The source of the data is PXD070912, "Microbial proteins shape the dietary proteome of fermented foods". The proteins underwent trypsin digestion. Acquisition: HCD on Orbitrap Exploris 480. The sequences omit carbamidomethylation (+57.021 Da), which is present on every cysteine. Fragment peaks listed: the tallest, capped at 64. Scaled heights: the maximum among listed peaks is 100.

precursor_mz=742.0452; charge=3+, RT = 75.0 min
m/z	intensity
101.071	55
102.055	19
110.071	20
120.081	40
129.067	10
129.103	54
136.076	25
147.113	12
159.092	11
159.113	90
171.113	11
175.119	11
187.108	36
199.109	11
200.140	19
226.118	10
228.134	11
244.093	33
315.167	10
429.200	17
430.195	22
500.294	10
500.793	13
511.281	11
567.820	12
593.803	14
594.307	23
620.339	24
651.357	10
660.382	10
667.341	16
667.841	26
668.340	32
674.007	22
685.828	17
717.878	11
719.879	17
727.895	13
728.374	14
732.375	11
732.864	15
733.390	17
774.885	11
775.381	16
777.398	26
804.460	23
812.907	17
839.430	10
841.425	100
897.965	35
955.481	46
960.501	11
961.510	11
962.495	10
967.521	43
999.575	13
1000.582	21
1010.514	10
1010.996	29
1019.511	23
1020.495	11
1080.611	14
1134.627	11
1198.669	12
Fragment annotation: 147.113 y1 +K; 620.339 y5; 804.460 y7 +AI; 967.521 y8 +Y; 1080.611 y9 +I; 719.879 y12++ +TEQ; 777.398 y13++ +D; 812.907 y14++ +A; 841.425 y15++ +G; 897.965 y16++ +L; 955.481 y17++ +D; 1019.511 y18++ +Q; 187.108 b2 +SV; 315.167 b3 +Q; 430.195 b4 +D; 129.103 y1-H2O; 1010.514 y18-H2O++; 1010.996 y18-NH3++; 159.113 a2; 129.067 internal-GA; 171.113 internal-LG; 200.140 internal-VQ-CO; 228.134 internal-VQ; 244.093 internal-QD; 101.071 imm Q; 102.055 imm E; 136.076 imm Y
Top candidate: SVQDLGADTEQIYAITDRTK
Assignment confidence: 99%
PTMs: none
Formula: C94H154N26O36
Theoretical neutral mass: 2223.1019 Da
Share of listed intensity explained: 59%
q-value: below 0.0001
Order not fixed by the main ion series: S1-V2, T9-Q11, A14-I15, T16-T19